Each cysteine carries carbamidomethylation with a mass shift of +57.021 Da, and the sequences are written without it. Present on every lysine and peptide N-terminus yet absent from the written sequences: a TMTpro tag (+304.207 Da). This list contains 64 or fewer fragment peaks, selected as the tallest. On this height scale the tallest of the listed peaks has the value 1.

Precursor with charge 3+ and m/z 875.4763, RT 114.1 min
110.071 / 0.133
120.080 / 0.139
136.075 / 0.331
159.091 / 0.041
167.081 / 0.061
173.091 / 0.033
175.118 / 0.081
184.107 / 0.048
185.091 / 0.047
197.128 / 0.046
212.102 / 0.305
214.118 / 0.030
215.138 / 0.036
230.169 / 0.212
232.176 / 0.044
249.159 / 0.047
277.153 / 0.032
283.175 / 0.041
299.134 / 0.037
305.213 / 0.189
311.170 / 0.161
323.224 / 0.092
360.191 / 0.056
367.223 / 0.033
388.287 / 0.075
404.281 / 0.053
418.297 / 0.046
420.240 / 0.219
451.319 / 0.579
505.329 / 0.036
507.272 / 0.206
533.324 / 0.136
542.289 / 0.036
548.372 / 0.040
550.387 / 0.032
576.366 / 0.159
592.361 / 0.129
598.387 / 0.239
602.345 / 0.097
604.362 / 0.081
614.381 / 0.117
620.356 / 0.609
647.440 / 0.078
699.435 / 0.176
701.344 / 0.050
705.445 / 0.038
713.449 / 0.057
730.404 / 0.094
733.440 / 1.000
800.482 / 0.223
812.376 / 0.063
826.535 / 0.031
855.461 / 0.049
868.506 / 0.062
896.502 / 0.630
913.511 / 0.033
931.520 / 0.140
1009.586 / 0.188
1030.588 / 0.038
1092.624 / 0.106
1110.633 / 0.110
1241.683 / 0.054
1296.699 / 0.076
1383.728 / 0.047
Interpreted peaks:
451.319 y1+ +K
598.387 y2+ +F
699.435 y3+ +T
800.482 y4+ +T
931.520 y5+ +M
1030.588 y6+ +V
1241.683 y8+ +PN
420.240 b1+ +D
507.272 b2+ +S
620.356 b3+ +I
733.440 b4+ +I
896.502 b5+ +Y
1009.586 b6+ +L
1110.633 b7+ +T
1296.699 b9+ +AD
1383.728 b10+ +S
913.511 y5-H2O+
602.345 b3-H2O+
1092.624 b7-H2O+
592.361 a3+
705.445 a4+
868.506 a5+
167.081 int. SP-H2O
173.091 int. TA
184.107 int. PN-CO
185.091 int. SP
197.128 int. LT-H2O
212.102 int. PN
214.118 int. NV
215.138 int. LT
249.159 int. IY-CO
277.153 int. IY
299.134 int. SPN
311.170 int. PNV
120.080 Imm-F
136.075 Imm-Y
305.213 whole tag
Proposed sequence: DSIIYLTADSPNVMTTFK (0.99)
Elemental formula: C106[13C]14H192N22[15N]4O36S; Mass error: +0.2 ppm; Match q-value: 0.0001; From protein: tRNA methyltransferase 10 homolog C (Trmt10c, Q3UFY8); Residues: 280-297; Organism: Mus musculus; Observed mass: 2623.407 Da; Order not fixed by the main ion series: A8-D9, P11-N12

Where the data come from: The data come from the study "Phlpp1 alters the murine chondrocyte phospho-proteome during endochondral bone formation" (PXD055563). The sample was obtained from Mus musculus. Conditions of this sample: material: chondrocytes; extract: total protein (unenriched); fraction: 10. The protein sample was treated with trypsin for digestion. Instrument: Orbitrap Fusion Lumos.